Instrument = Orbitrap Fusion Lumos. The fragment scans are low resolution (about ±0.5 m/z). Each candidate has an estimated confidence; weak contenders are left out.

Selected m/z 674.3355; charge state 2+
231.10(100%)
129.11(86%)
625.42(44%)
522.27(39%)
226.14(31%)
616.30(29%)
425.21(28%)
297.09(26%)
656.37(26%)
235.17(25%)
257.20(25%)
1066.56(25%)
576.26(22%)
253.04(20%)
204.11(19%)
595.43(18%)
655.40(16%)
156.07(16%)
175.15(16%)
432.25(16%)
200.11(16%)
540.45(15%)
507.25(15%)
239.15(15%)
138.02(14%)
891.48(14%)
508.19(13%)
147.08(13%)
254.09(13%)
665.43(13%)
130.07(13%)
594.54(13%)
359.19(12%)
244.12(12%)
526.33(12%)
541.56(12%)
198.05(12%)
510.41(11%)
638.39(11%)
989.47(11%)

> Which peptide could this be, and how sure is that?
KPAK(ac)QPQAET(ph)K
Conf.: confident
Alternatives: none in contention

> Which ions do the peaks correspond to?
y_1-H2O at 129.11 | y_1 at 147.08 | a_2 at 198.05 | b_2 at 226.14 | b_3 at 297.09 | y_3-H3PO4 at 359.19 | y_8++ at 526.33 | b_5 at 595.43 | precursor-H3PO4++ at 625.42 | y_6-H3PO4 at 655.40 | y_5 at 656.37 | precursor-H2O++ at 665.43 | b_8 at 891.48

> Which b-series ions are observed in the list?
b2, b3, b5 and b8.

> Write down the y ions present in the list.
y1, y5 and y8.

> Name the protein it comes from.
Jhy protein (Jhy, E9Q793), residues 519 to 529.